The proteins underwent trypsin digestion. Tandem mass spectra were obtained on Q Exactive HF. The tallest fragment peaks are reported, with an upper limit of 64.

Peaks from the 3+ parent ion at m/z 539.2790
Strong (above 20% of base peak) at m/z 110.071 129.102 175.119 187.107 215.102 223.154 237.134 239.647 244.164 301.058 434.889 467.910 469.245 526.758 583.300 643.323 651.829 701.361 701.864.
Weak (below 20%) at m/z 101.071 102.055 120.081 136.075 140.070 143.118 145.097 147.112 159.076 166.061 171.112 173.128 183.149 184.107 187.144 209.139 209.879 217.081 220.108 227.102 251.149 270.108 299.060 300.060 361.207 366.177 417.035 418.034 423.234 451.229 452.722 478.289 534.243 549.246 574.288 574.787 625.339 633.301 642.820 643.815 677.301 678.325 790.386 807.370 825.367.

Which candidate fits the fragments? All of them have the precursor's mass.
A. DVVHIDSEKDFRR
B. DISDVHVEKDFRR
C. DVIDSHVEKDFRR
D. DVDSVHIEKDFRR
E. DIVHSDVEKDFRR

Choice A, DVVHIDSEKDFRR.

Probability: 99%
Ions assigned: 175.119 = y1 +R, 478.289 = y3 +FR, 239.647 = y3 2+, 361.207 = y5 2+ +KD, 469.245 = y7 2+ +SE, 526.758 = y8 2+ +D, 583.300 = y9 2+ +I, 651.829 = y10 2+ +H, 434.889 = y10 3+, 701.361 = y11 2+ +V, 467.910 = y11 3+, 215.102 = b2 +DV, 451.229 = b4 +VH, 574.787 = y9-NH3 2+, 642.820 = y10-H2O 2+, 187.107 = a2, 423.234 = a4, 209.139 = int. VH-CO, 217.081 = int. SE, 223.154 = int. HI-CO, 237.134 = int. VH, 251.149 = int. HI, 366.177 = int. HID, 102.055 = Imm-E, 110.071 = Imm-H, 120.081 = Imm-F, 701.864 = y11 2+ 13C